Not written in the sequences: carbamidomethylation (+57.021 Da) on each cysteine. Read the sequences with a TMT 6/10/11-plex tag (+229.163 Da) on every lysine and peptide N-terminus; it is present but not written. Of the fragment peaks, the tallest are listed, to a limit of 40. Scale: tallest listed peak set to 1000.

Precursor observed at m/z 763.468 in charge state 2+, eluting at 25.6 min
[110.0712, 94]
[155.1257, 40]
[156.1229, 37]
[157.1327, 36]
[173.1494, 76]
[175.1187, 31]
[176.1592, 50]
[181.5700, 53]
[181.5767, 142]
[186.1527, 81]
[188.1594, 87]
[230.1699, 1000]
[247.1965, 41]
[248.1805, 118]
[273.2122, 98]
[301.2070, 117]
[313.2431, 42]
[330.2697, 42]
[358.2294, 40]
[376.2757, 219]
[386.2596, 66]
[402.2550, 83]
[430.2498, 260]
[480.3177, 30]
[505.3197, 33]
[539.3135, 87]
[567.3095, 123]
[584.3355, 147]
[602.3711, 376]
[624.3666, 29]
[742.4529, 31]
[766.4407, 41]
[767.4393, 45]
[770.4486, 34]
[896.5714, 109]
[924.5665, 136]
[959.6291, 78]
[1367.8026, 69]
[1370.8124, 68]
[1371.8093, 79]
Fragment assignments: 376.28 = y1; 505.32 = y2; 602.37 = y3; 959.63 = y4; 480.32 = y4 2+; 301.21 = b1; 430.25 = b2; 567.31 = b3; 924.57 = b4; 273.21 = a1; 402.26 = a2; 539.31 = a3; 896.57 = a4; 624.37 = EHK internal; 110.07 = imm(H); 230.17 = intact tag
First choice: AEHKPEK (confidence 0.99)
Modifications: only the fixed ones; Calculated mass: 1524.9233 Da; Intensity explained: 66%; Cleavages seen: 6 of 6; Residues whose order the peaks leave open: none

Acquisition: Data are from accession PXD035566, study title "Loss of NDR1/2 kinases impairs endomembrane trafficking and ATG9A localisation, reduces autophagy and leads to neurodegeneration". Source species: Mus musculus. The sample: strain: C57BL/6J background; material: hippocampus; time: postnatal day 20; extract: total proteome (phospho-enrichment flow-through), high-pH reversed-phase fraction; tmt mix: 5 control and 5 Ndr1/2 double knockout hippocampi; fraction: high-pH fraction 4. The enzyme used for digestion was trypsin. Spectra from Orbitrap Eclipse, fragmentation method HCD.